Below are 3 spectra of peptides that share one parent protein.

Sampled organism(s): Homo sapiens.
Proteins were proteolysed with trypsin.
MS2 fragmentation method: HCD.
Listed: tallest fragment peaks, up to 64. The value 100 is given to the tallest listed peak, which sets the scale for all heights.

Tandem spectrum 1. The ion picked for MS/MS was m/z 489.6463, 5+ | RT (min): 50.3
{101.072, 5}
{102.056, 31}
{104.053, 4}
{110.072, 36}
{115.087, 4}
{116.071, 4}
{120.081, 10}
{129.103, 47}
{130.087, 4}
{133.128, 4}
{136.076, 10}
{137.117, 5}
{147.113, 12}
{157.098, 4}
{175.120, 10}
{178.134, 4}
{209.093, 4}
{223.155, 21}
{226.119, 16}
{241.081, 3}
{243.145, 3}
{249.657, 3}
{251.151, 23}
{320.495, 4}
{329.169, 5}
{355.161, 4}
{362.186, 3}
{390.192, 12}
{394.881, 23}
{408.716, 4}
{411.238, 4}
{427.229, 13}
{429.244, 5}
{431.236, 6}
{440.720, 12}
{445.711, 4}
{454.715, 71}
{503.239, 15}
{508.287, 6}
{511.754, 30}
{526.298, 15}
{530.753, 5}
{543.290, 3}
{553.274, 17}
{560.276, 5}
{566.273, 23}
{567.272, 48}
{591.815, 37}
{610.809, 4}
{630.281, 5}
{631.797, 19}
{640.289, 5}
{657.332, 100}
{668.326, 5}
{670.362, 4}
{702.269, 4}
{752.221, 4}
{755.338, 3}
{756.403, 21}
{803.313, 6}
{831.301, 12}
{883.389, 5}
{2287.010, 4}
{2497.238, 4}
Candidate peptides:
* HLEQRDEPQEPSNKVPEQQR, 0.99
Interpreted peaks: y5 at 657.33; b7++ at 454.72; b9++ at 567.27; y10++ at 591.82; imm(H) at 110.07; imm(E) at 102.06; b2 at 251.15; y10+++ at 394.88; a2 at 223.16; y6 at 756.40; b10++ at 631.80; int. PQ at 226.12; b8++ at 503.24; int. PSNKV at 526.30; int. PSNK at 427.23; b6++ at 390.19; y1 at 175.12; y3 at 431.24; int. SNKV at 429.24; y5++ at 329.17; imm(Q) at 101.07; y4 at 560.28; int. EPQ at 355.16; b7-H2O++ at 445.71; int. NK at 243.15; y9++ at 543.29; b3-H2O at 362.19

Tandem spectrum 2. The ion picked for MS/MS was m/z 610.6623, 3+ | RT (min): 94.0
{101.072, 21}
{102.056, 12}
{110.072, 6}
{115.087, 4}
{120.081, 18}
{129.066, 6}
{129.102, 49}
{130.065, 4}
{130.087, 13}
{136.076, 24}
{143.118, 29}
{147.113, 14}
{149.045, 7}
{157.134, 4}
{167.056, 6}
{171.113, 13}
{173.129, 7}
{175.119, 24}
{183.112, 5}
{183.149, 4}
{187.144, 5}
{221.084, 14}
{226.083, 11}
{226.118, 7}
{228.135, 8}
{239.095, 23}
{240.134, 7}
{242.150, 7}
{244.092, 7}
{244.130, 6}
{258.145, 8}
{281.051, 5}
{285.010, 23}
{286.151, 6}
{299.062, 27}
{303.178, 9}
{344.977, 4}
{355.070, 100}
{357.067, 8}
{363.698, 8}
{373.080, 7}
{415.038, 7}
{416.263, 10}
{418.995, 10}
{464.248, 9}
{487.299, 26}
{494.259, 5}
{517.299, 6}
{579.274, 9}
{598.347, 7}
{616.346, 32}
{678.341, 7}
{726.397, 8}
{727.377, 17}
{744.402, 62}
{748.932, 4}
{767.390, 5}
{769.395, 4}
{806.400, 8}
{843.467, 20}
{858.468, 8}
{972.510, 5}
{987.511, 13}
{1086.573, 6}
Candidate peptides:
* KTLSSVQNEVQEALQR, 0.99
Interpreted peaks: y6 at 744.40; y5 at 616.35; y4 at 487.30; y1 at 175.12; imm(Q) at 101.07; y7 at 843.47; y6-NH3 at 727.38; b9 at 987.51; imm(E) at 102.06; y3 at 416.26; y2 at 303.18; y6-H2O at 726.40; b8 at 858.47; y6-H2O++ at 363.70; b10 at 1086.57; y2-NH3 at 286.15; b5 at 517.30; b9++ at 494.26; y8 at 972.51

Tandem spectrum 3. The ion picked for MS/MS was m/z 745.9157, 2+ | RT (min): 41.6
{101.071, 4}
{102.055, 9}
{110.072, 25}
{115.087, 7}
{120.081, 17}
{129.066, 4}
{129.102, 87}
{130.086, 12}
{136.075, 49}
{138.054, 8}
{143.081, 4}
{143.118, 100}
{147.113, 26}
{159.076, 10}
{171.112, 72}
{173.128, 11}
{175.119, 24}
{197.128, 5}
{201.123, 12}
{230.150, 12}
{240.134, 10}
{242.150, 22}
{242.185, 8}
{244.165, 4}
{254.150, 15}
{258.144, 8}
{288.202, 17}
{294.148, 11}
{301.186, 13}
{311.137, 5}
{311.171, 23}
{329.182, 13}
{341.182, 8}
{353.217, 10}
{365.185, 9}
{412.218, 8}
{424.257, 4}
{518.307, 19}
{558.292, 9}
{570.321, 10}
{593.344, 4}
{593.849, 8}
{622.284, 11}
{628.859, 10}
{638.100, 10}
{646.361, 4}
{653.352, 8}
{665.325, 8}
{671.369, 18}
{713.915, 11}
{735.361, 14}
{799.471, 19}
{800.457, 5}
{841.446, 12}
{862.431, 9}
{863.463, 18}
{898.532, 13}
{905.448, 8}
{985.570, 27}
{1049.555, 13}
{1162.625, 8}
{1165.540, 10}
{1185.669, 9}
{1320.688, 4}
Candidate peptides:
* AVASLSVKLEQAM[Oxidation]K, 0.99
Interpreted peaks: a2 at 143.12; y1-H2O at 129.10; b2 at 171.11; y9-CH4SO at 985.57; y1 at 147.11; b4-H2O at 311.17; b3 at 242.15; y7-CH4SO at 799.47; y7 at 863.46; y6-CH4SO at 671.37; b4 at 329.18; y8-CH4SO at 898.53; a4 at 301.19; y9 at 1049.56; y2-CH4SO at 230.15; y1-NH3 at 130.09; y2 at 294.15; y5 at 622.28; prec-CH4SO++ at 713.92; int. VAS-H2O at 240.13; imm(E) at 102.06; y3 at 365.19; int. VAS at 258.14; b5-H2O at 424.26; imm(Q) at 101.07

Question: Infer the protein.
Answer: Nucleoprotein TPR (TPR, P12270).